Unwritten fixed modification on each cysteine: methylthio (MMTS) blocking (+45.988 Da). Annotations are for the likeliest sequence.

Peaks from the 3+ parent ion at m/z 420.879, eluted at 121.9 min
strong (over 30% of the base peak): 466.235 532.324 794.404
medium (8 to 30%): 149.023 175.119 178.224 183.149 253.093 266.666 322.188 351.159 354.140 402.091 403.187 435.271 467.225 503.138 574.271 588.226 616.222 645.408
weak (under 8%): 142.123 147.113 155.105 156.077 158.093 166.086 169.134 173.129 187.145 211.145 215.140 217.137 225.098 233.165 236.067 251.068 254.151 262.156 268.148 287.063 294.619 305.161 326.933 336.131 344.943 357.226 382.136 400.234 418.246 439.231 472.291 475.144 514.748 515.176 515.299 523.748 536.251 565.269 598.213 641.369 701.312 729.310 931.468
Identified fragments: y1 at 175.119 | y2 at 322.188 | y3 at 435.271 | y4 at 532.324 | y4++ at 266.666 | y5 at 645.408 | y6 at 794.404 | y7 at 931.468 | y7++ at 466.235 | y8++ at 523.748 | y9++ at 574.271 | b2 at 215.140 | b4 at 467.225 | b5 at 616.222 | b6 at 729.310 | y1-NH3 at 158.093 | y2-NH3 at 305.161 | y3-NH3 at 418.246 | y4-NH3 at 515.299 | y8-H2O++ at 514.748 | y9-H2O++ at 565.269 | b5-H2O at 598.213 | a2 at 187.145 | a4 at 439.231 | a5 at 588.226 | a6 at 701.312 | internal LP-CO at 183.149 | internal LP at 211.145 | internal DH-CO at 225.098 | internal DH at 253.093 | internal HC at 287.063 | internal TDH-H2O at 336.131 | internal TDH at 354.140 | internal DHC at 402.091 | internal TDHC at 503.138 | internal DHCL at 515.176
Interpretation: LTDHCLPLFR
Reliability: 99%
PTMs: only the fixed ones
Calculated mass: 1259.6155 Da
Intensity explained: 80%
From protein: F-box/LRR-repeat protein 19 (Fbxl19, Q6PB97)
Observed mass: 1259.615 Da

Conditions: The sample under study is from Mus musculus. The sample: strain: TSGFP trophoblast stem cell line; material: trophoblast stem cells; genotype: Tbl1x-3xFlag overexpression; treatment: PD0325901; dose: 3 µM; extract: anti-FLAG co-immunoprecipitation of nuclear extract, on-bead digest; method: Orbitrap Fusion Lumos. The digesting enzyme was trypsin. The technique used to fragment the peptides was HCD.